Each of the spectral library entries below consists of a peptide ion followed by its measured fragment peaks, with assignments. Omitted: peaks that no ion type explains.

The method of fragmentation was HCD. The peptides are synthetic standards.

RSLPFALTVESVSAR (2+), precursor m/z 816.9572
112.087 14.3 [immonium R-NH3], 120.081 39.8 [immonium F], 157.109 14.0 [y1-H2O], 158.093 15.7 [y1-NH3], 175.119 71.4 [y1]
201.122 8.6 [internal SL], 217.133 10.0 [internal PF-CO], 227.114 26.4 [b2-NH3], 229.127 8.3 [y2-NH3], 244.138 10.6 [b2]
245.128 10.7 [internal PF], 316.164 31.7 [y3-NH3], 329.228 11.7 [a3], 357.223 12.2 [b3], 434.757 14.5 [b8-H2O^2]
484.297 12.1 [b9-H2O^2], 519.291 33.5 [y5], 601.342 8.2 [b5], 648.333 8.3 [y6], 672.388 15.1 [b6]
747.397 9.1 [y7], 785.472 19.2 [b7], 807.955 27.1 [precursor-H2O^2], 808.445 100.0 [precursor-NH3^2], 848.451 21.0 [y8]
868.506 11.6 [b8-H2O], 886.519 13.5 [b8], 957.582 8.2 [a9], 961.545 26.7 [y9], 985.582 8.1 [b9]
1032.567 15.5 [y10], 1086.635 8.9 [a10], 1114.624 18.0 [b10], 1179.615 12.3 [y11], 1183.650 9.4 [b11-H2O]
1276.692 46.9 [y12], 1389.792 15.2 [y13], 1476.801 19.4 [y14]
Confidence: 0.99

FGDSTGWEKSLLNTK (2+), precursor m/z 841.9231
120.081 100.0 [immonium F], 129.103 47.4 [y1-H2O], 130.087 17.3 [y1-NH3], 147.113 32.5 [y1], 159.092 26.3 [immonium W]
177.102 14.0 [a2], 201.123 7.8 [internal SL], 203.066 8.3 [internal DS], 205.098 33.5 [b2], 216.098 7.2 [internal NT]
230.150 13.4 [y2-H2O], 240.134 19.5 [internal EK-H2O], 244.108 18.2 [internal GW], 248.162 48.9 [y2], 258.145 8.5 [internal EK]
260.087 6.9 [internal GDS], 316.131 8.7 [internal WE], 320.124 43.0 [b3], 344.193 9.3 [y3-H2O], 345.179 21.2 [y3-NH3]
362.204 48.0 [y3], 389.145 7.9 [b4-H2O], 407.158 9.2 [b4], 442.301 7.9 [internal KSLL], 458.262 7.2 [y4-NH3]
475.288 26.7 [y4], 657.391 7.8 [y6-H2O], 675.404 30.4 [y6], 786.466 7.3 [y7-NH3], 803.503 25.7 [y7]
915.521 8.3 [y8-NH3], 932.541 22.0 [y8], 1095.487 6.7 [b10], 1118.626 7.0 [y9], 1175.645 17.5 [y10]
Confidence: 0.99

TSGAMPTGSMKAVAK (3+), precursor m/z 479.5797
129.103 10.6 [y1-H2O], 130.087 2.0 [y1-NH3], 145.061 3.9 [internal SG], 147.113 4.9 [y1], 161.092 30.3 [a2]
171.077 4.2 [b2-H2O], 171.112 2.3 [internal AV], 189.087 21.5 [b2], 199.108 2.2 [internal PT], 216.098 8.8 [internal SGA]
218.150 4.1 [y2], 228.098 6.0 [b3-H2O], 246.108 3.6 [b3], 260.106 2.7 [internal GAM], 289.153 1.7 [a4]
317.147 4.0 [b4], 317.216 1.5 [y3], 347.139 2.4 [internal SGAM], 388.258 2.0 [y4], 430.177 1.7 [b5-H2O]
445.894 1.7 [y14^3], 446.750 3.8 [y9^2], 473.574 13.4 [precursor-H2O^3], 486.270 6.2 [y10-H2O^2], 495.276 100.0 [y10^2]
516.352 1.7 [y5], 551.791 3.7 [y11-H2O^2], 560.797 28.2 [y11^2], 596.315 6.2 [y12^2], 615.821 2.6 [y13-H2O^2]
624.826 49.8 [y13^2], 659.337 3.5 [y14-H2O^2], 668.342 19.4 [y14^2], 734.423 1.7 [y7], 791.445 8.5 [y8]
892.492 6.6 [y9], 971.544 1.7 [y10-H2O], 989.545 28.6 [y10]
Confidence: 0.99

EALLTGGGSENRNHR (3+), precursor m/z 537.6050
173.092 3.7 [a2], 175.120 2.0 [y1], 183.077 2.3 [b2-H2O], 199.181 1.9 [internal LL-CO], 201.087 9.4 [b2]
215.139 1.6 [internal LT], 227.176 1.2 [internal LL], 296.161 4.5 [b3-H2O], 314.171 7.8 [b3], 348.687 1.1 [y5^2]
409.245 2.8 [b4-H2O], 433.217 1.3 [y12^3], 485.234 1.2 [y8^2], 510.293 4.4 [b5-H2O], 513.746 6.1 [y9^2]
531.599 2.0 [precursor-H2O^3], 533.744 1.9 [y10-NH3^2], 542.256 55.8 [y10^2], 583.775 2.3 [y11-H2O^2], 584.270 3.8 [y11-NH3^2]
592.780 100.0 [y11^2], 640.318 2.6 [y12-H2O^2], 649.322 38.2 [y12^2], 705.865 16.7 [y13^2], 741.384 1.6 [y14^2]
Confidence: 0.99